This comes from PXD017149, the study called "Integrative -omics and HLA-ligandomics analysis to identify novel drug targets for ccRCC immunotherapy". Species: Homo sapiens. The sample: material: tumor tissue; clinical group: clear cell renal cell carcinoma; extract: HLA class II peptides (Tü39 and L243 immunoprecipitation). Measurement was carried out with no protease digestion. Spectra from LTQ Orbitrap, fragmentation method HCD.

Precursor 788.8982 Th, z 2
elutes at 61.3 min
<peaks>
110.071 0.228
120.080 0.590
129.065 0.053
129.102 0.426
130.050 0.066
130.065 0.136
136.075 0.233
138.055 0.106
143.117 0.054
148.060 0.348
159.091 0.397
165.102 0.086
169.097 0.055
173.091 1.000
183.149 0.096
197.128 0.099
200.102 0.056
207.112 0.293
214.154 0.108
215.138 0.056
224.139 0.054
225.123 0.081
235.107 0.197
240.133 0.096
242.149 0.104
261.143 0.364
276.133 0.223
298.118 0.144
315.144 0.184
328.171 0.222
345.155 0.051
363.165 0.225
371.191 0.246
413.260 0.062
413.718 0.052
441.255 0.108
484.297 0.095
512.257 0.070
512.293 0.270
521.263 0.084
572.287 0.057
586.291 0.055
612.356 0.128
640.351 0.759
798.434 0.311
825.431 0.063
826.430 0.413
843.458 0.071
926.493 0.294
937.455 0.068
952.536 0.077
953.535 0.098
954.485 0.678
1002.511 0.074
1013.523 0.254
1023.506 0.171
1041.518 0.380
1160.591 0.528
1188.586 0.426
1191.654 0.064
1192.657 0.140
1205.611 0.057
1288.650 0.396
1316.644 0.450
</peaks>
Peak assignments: 120.080 F immonium | 130.050 y1-H2O+ | 148.060 y1+ | 159.091 W immonium | 200.102 int(AQ) | 207.112 int(SF-CO) | 214.154 int(QL-CO) | 235.107 int(SF) | 242.149 int(QL) | 261.143 y2+ | 276.133 int(FQ) | 315.144 int(QW) | 328.171 b3+ | 345.155 int(QSF-H2O) | 363.165 int(QSF) | 371.191 y3-H2O+ | 413.260 a4+ | 413.718 b7++ | 441.255 b4+ | 484.297 a5+ | 512.257 b9-H2O++ | 512.293 b5+ | 521.263 b9++ | 612.356 a6+ | 640.351 b6+ | 798.434 a7+ | 826.430 b7+ | 926.493 a8+ | 954.485 b8+ | 1013.523 a9+ | 1023.506 b9-H2O+ | 1041.518 b9+ | 1160.591 a10+ | 1188.586 b10+ | 1288.650 a11+ | 1316.644 b11+
First choice: GNRIAQWQSFQLE, very high, 99%
Precursor neutral mass: 1575.782 Da | Order not fixed by the main ion series: G1-R3